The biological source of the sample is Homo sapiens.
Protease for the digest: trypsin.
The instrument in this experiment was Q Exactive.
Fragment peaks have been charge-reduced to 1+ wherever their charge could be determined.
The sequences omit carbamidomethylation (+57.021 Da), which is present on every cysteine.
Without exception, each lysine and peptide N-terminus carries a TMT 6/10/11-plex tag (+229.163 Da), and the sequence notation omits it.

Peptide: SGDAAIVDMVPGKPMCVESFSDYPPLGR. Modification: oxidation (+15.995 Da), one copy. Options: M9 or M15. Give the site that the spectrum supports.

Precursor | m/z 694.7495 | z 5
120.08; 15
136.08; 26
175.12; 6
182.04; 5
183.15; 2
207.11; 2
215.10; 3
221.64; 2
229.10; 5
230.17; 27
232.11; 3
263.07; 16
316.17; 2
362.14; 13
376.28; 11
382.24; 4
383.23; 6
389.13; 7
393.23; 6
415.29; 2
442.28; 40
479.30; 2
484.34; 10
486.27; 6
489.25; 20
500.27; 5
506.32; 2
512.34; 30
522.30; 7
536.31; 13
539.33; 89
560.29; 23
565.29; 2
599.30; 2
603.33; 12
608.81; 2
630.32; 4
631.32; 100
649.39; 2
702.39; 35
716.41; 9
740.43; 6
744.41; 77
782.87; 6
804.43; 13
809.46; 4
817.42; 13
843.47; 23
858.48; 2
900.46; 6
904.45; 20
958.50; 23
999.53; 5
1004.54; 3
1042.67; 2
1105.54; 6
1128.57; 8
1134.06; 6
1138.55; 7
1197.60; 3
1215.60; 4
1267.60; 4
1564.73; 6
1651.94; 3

The peptide is SGDAAIVDM(ox)VPGKPMCVESFSDYPPLGR; the site is M9. The fragment evidence, b13^2 at 858.48 and b9 at 1105.54, agrees with M9 but not with M15.

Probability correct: 98%
Peak assignments:
| m/z | ion |
|---|---|
| 120.08 | imm F |
| 136.08 | imm Y |
| 175.12 | y1 |
| 215.10 | int. VD |
| 221.64 | y4^2 |
| 229.10 | int. PM |
| 230.17 | whole tag |
| 263.07 | int. DM(ox) |
| 362.14 | int. VDM(ox) |
| 389.13 | int. PMC |
| 415.29 | int. GK |
| 442.28 | y4 |
| 489.25 | b3 |
| 512.34 | int. PGK |
| 522.30 | y5-NH3 |
| 539.33 | y5 |
| 560.29 | b4 |
| 603.33 | a5 |
| 631.32 | b5 |
| 702.39 | y6 |
| 716.41 | a6 |
| 740.43 | int. PGKPM |
| 744.41 | b6 |
| 817.42 | y7 |
| 843.47 | b7 |
| 858.48 | b13^2 |
| 900.46 | int. PGKPMC |
| 904.45 | y8 |
| 958.50 | b8 |
| 1105.54 | b9 |
| 1138.55 | y10 |
| 1267.60 | y11 |
| 1651.94 | b13-CH4SO |